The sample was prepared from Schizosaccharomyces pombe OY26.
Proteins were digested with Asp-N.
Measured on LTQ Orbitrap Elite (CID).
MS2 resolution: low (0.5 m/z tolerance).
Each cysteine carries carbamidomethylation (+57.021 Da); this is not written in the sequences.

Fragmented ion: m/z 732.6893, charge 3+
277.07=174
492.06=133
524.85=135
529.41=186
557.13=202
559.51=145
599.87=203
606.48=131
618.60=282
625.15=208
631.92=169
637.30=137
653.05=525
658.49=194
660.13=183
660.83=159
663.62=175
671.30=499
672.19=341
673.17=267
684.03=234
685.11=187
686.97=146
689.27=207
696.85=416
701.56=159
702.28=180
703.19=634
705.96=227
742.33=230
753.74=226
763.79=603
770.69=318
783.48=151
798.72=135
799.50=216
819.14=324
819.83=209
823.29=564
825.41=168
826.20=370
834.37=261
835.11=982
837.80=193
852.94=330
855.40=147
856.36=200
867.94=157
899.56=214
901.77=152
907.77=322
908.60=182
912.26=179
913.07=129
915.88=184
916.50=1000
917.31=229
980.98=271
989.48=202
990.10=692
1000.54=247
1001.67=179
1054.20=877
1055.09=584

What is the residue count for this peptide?
Peptide length = 19 residues.

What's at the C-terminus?
Alanine (A)

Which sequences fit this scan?
DTYKDITYLNNLAAAYFEA
Probability correct: 0.99

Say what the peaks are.
529.41 y4
671.30 y6
742.33 y7
763.79 b13^2
834.37 b15^2
855.40 y8
915.88 b16^2
989.48 b17^2
1000.54 b8
1001.67 b8 isotope
1054.20 b18^2

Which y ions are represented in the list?
y4, y6, y7 and y8.